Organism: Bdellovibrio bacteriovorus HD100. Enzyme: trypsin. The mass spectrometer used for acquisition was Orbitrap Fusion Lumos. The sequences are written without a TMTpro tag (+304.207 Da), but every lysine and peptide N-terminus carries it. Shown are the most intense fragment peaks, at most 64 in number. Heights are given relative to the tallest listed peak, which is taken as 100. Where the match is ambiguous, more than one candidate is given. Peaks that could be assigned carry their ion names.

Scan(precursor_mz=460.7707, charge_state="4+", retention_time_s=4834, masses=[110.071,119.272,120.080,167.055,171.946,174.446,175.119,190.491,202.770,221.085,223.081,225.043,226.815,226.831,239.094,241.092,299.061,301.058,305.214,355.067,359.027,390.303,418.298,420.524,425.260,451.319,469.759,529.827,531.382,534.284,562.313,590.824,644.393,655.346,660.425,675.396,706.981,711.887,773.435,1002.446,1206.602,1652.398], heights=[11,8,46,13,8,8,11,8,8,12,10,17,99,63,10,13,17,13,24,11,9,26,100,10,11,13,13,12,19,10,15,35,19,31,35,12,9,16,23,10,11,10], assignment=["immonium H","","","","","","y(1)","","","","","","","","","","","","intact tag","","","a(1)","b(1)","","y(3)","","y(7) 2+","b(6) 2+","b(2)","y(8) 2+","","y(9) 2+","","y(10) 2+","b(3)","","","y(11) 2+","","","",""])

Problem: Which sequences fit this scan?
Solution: ILELEREVEHLR (confident, 99%)

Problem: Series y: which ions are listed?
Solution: y1, y3, y7, y8, y9, y10 and y11.